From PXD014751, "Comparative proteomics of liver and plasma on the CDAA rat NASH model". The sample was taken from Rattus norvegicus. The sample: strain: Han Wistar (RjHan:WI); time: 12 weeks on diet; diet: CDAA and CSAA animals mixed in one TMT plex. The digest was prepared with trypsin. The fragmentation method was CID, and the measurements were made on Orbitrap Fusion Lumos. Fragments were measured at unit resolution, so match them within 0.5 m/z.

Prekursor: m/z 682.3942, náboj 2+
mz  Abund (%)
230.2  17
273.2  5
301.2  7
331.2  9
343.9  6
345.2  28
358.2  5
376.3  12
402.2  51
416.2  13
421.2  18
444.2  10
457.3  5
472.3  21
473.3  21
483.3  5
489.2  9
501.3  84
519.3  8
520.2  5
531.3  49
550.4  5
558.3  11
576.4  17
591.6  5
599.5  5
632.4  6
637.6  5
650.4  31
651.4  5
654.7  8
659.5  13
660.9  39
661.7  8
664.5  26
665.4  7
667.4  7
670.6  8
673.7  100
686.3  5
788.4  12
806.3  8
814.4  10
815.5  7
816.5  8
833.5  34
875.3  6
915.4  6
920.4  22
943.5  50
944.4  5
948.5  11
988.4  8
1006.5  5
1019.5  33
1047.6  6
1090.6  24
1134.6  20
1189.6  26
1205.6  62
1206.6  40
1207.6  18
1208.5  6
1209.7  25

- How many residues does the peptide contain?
  Residues: 8.

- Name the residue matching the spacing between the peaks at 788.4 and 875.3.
  Gap 86.9: serine (S), residue mass 87.0.

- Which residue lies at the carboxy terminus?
  Lysine, K.

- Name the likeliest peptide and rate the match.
  (+229.16)-SVDQESLK(+229.16)
Conf.: almost certain, 99%

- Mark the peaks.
  358.2	y1-H2O+
376.3	y1+
416.2	b2+
472.3	y2-NH3+
489.2	y2+
531.3	b3+
558.3	y3-H2O+
576.4	y3+
659.5	b4+
673.7	parent-H2O++
788.4	b5+
816.5	y5-NH3+
833.5	y5+
875.3	b6+
948.5	y6+
988.4	b7+
1047.6	y7+

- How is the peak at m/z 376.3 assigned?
  The annotation at m/z 376.3 is y1+, which stands for the last residue (K), charge 1+.

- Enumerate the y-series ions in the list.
  y1, y2, y3, y5, y6 and y7.